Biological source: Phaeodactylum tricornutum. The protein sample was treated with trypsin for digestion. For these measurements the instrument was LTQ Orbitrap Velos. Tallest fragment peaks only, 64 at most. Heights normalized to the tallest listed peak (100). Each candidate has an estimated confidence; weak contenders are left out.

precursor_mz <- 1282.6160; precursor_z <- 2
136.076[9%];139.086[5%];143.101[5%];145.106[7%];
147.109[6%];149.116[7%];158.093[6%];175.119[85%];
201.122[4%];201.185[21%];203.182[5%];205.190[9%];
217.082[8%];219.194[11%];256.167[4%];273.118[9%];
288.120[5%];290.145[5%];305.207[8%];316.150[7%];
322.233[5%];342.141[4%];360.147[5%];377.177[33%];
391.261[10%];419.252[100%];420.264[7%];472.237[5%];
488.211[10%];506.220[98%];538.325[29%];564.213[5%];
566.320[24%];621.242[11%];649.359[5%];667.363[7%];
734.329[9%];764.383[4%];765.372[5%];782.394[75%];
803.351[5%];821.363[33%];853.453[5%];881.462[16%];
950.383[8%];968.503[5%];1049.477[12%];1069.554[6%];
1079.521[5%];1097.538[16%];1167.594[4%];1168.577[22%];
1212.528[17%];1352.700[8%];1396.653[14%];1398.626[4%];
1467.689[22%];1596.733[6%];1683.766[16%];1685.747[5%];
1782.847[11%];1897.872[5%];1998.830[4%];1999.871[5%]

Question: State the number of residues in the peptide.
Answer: Length: 20 residues.

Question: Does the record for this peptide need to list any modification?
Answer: Yes, it is modified: an iTRAQ 8-plex tag on the N-terminus.

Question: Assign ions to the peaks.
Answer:
- y1+ +R, 175.119
- y2+ +D, 290.145
- y3+ +S, 377.177
- y4+ +E, 506.220
- y5+ +D, 621.242
- y6+ +L, 734.329
- y7+ +S, 821.363
- y9+ +VE, 1049.477
- y10+ +Y, 1212.528
- y12+ +IA, 1396.653
- y13+ +A, 1467.689
- y14+ +E, 1596.733
- y15+ +S, 1683.766
- y16+ +V, 1782.847
- y17+ +D, 1897.872
- b1+ +[iTRAQ8plex]-N, 419.252
- b2+ +F, 566.320
- b3+ +T, 667.363
- b4+ +D, 782.394
- b5+ +V, 881.462
- b6+ +S, 968.503
- b7+ +E, 1097.538
- b8+ +A, 1168.577
- b10+ +IA, 1352.700
- y1-NH3+, 158.093
- y2-NH3+, 273.118
- y3-NH3+, 360.147
- y4-H2O+, 488.211
- y7-H2O+, 803.351
- b3-H2O+, 649.359
- b4-H2O+, 764.383
- b4-NH3+, 765.372
- b7-H2O+, 1079.521
- a1+, 391.261
- a2+, 538.325
- internal-SL, 201.122
- internal-TD, 217.082
- internal-AIA, 256.167
- internal-SEA, 288.120
- internal-TDV, 316.150
- Imm-Y, 136.076

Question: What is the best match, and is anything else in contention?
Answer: [iTRAQ8plex]-NFTDVSEAIAYVESLDESDR (0.99)

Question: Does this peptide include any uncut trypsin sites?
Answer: Zero.